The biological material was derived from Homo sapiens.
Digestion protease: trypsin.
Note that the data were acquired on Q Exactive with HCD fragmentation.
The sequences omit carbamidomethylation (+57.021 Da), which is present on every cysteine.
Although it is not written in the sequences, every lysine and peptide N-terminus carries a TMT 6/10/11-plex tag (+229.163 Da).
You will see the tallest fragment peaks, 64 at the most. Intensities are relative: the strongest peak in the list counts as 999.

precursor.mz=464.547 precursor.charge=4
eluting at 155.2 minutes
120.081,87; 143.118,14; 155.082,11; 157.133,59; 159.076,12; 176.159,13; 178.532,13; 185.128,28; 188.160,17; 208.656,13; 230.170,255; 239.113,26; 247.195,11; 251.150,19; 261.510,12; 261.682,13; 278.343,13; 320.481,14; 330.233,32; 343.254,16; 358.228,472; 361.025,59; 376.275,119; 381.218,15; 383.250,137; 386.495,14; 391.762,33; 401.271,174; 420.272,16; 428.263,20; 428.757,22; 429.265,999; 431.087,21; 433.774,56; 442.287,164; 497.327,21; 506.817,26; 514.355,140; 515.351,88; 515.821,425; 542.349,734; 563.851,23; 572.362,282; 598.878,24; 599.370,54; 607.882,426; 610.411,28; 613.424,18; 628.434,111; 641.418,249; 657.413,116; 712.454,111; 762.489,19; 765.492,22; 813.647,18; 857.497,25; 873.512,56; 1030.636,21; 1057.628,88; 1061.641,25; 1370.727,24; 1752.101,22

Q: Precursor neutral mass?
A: 1854.159 Da, i.e. (m/z − 1.00728) × 4.

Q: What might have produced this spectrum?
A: QALVAIFTHLRK
Conf.: 0.99
Could also be: none

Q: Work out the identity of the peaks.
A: b2 at 429.27; b3 at 542.35; b1 at 358.23; y8++ at 607.88; y6++ at 515.82; y7++ at 572.36; cleaved tag at 230.17; b4 at 641.42; a2 at 401.27; y5++ at 442.29; a3 at 514.36; y4-NH3++ at 383.25; y1 at 376.28; y9++ at 657.41; y3-NH3 at 628.43; b5 at 712.45; y2-NH3 at 515.35; imm(F) at 120.08; internal-AL-CO at 157.13; y5-NH3++ at 433.77; y8-NH3++ at 599.37; y4++ at 391.76; a1 at 330.23; internal-AL at 185.13; y6-H2O++ at 506.82; internal-TH at 239.11; y8-H2O++ at 598.88; y7-NH3++ at 563.85; y4-NH3 at 765.49; y6 at 1030.64; internal-HL at 251.15; a4 at 613.42; y4+++ at 261.51